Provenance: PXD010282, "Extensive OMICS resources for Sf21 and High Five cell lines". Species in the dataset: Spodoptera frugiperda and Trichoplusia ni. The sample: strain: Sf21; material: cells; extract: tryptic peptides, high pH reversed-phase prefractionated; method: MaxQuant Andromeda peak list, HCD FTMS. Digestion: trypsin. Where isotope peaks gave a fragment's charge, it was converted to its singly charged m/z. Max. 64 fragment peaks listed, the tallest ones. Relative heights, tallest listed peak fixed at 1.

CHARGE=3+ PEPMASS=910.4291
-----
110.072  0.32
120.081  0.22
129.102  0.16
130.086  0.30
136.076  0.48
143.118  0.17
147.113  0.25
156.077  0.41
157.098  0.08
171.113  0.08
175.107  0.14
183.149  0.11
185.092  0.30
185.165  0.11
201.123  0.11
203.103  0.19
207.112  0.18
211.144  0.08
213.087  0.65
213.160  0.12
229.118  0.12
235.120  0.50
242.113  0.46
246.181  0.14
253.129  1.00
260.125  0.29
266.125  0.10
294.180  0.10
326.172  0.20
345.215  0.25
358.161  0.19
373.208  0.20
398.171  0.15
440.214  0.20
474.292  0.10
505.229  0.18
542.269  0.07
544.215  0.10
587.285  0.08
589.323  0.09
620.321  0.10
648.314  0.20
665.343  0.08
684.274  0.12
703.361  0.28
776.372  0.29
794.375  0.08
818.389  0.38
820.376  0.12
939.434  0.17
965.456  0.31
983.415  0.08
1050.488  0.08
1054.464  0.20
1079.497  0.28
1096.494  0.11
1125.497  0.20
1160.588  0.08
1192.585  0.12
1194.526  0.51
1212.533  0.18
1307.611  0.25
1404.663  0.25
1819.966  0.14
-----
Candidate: AYYLHQYDASLPDLNFN(+0.98)NDEVVK
P(correct): 95%
Mods: deamidation on N17
Precursor error: -0.1 ppm
Intensity explained: 61%
Cleavages seen: 18 of 22
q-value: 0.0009
Neutral mass: 2728.265 Da
Order taken from the database: A1-Y3, L4-H5, E20-V21
Peak identities:
internal-PD 213.087
b10-H2O 1194.526
Y immonium 136.076
y7 818.389
H immonium 110.072
y8 965.456
internal-PD-CO 185.092
y1-NH3 130.086
b6 776.372
y6 703.361
y9 1079.497
y12 1404.663
y1 147.113
y11 1307.611
F immonium 120.081
internal-LPD 326.172
b9 1125.497
internal-PDLN 440.214
b5 648.314
b8 1054.464
a2 207.112
b10 1212.533
b7 939.434
y1-H2O 129.102
b3 398.171
y2 246.181
internal-DL 229.118
y10 1192.585
internal-SL 201.123
internal-LP-CO 183.149
internal-HQ 266.125
a5 620.321
y4 474.292
internal-HQYD 544.215
y5 589.323
internal-PDLNF 587.285
internal-LP 211.144
y14-NH3++ 794.375
internal-YLHQ 542.269